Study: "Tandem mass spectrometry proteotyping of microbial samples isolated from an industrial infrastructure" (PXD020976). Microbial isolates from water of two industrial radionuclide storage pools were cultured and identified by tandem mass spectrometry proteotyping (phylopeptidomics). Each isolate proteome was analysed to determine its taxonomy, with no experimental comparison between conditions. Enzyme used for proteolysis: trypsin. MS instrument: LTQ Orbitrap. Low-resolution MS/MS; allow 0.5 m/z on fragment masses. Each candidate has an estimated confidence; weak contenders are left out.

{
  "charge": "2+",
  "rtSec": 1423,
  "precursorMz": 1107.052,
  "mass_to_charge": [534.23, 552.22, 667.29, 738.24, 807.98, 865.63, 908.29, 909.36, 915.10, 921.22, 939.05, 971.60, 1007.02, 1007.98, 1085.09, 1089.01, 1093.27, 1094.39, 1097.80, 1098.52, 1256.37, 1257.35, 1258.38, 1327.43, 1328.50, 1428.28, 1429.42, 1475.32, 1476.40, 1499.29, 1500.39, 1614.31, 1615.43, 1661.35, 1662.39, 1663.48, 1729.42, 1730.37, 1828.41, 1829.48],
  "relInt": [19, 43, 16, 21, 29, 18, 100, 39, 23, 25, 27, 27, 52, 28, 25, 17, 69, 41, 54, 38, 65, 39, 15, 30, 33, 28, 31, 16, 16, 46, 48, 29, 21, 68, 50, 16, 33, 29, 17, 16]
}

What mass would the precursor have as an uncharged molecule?
The calculation (m/z − 1.00728) × 2 returns 2212.089 Da.

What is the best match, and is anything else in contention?
TVAIVDDATAYGKGLADEFEK
Assignment confidence: 0.99

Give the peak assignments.
y4 552.22; y5 667.29; y6 or b15++ 738.24; y15++ 807.98; y16++ 865.63; y8 908.29; y8 13C 909.36; y17++ 915.10; b10-H2O 939.05; y18++ 971.60; y19++ 1007.02; y10 1093.27; y10 13C 1094.39; precursor-H2O++ 1097.80; y11 1256.37; y11 13C 1257.35; y12 1327.43; y13 1428.28; y13 13C 1429.42; b15 1475.32; b15 13C 1476.40; y14 1499.29; y14 13C 1500.39; y15 1614.31; y15 13C 1615.43; b17 1661.35; b17 13C 1662.39; y16 1729.42; y16 13C 1730.37; y17 1828.41; y17 13C 1829.48

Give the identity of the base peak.
At m/z 908.29 the ion is y8, which denotes the last 8 residues (GLADEFEK), charge 1+.